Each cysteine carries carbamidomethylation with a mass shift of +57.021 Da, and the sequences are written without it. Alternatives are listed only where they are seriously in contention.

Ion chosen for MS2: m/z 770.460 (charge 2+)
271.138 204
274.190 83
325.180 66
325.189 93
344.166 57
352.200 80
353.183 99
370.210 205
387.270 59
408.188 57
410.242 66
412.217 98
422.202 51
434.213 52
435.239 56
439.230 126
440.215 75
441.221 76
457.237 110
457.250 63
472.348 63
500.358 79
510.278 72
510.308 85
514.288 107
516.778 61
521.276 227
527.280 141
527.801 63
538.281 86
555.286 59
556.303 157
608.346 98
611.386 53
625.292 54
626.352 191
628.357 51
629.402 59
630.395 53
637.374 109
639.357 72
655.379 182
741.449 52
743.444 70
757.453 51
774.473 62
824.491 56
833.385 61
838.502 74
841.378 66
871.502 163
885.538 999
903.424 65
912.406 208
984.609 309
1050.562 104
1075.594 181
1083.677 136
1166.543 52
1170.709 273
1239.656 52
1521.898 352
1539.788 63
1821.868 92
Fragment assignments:
472.348  y4
885.538  y9
984.609  y10 +V
1083.677  y11 +V
1170.709  y12 +S
271.138  b3 +QAA
370.210  b4 +V
457.237  b5 +S
556.303  b6 +V
655.379  b7 +V
352.200  b4-H2O
353.183  b4-NH3
439.230  b5-H2O
440.215  b5-NH3
637.374  b7-H2O
1050.562  b12-H2O
527.280  internal PSASAL
Best match: QAAVSVVPSASALVIK (0.90)
Formula: C69H122N18O21 | Calculated mass: 1538.9032 Da | Cleavages seen: 6 of 15 | Neutral mass: 1538.905 Da | Residues whose order the peaks leave open: Q1-A3, P8-A12, L13-K16

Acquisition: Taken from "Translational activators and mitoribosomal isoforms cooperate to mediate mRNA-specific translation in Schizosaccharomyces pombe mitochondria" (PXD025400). Species: Schizosaccharomyces pombe 927. Recorded for this sample: material: mitochondria; extract: anti-cMyc immunoprecipitate. Proteins were cut into peptides with trypsin. Measurements were performed with timsTOF Pro as the instrument.